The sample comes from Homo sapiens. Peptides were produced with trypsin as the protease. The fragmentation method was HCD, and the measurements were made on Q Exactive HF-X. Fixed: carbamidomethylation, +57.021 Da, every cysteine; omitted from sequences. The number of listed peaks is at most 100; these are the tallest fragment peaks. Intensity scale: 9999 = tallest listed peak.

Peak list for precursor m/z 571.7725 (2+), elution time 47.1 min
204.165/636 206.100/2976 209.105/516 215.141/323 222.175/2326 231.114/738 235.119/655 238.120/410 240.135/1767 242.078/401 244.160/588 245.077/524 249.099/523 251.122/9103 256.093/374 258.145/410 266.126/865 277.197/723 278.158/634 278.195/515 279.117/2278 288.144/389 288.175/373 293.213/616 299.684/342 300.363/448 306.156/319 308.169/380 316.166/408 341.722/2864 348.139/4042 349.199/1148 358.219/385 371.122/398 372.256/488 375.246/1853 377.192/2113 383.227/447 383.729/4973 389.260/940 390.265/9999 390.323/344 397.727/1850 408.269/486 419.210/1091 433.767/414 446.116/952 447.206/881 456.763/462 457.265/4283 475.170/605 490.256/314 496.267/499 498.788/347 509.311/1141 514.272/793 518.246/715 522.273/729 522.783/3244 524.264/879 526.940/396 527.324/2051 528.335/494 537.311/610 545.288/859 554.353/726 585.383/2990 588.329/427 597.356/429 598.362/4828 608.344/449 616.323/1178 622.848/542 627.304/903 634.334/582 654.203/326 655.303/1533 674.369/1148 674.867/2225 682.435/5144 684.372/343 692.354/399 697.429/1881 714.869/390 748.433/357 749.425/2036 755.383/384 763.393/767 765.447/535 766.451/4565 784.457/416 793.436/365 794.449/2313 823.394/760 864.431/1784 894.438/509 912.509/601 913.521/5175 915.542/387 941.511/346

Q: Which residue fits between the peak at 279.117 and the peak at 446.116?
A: A difference of 166.999 is observed; it matches serine (S) with phosphorylation, residue mass 166.998.

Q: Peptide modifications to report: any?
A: Yes, namely phosphorylation on S3 and a SILAC label on K10.

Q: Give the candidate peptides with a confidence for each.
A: MFS(ph)VAHPAAK(+4) - very strong, 99%

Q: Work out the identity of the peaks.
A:
204.17 y2-18
209.11 internal AH
222.18 y2
235.12 internal HP
240.14 internal PAA
251.12 a2
279.12 b2
293.21 y3
299.68 y6^2
306.16 internal AHP
348.14 b3-98
372.26 y4-18
377.19 internal AHPA
383.73 y8-98^2
390.27 y4
446.12 b3
447.21 b4-98
457.27 y9-98^2
475.17 internal S(ph)VAH
518.25 b5-98
522.78 precursor-98^2
527.32 y5
598.36 y6
655.30 b6-98
697.43 y7
766.45 y8-98
823.39 b8-98
864.43 y8
894.44 b9-98
913.52 y9-98

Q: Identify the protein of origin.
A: Rho family-interacting cell polarization regulator 1 (RIPOR1, Q6ZS17), residues 62 to 71.

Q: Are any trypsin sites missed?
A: There are none.

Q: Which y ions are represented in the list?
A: y2, y3, y4, y5, y6, y7 and y8.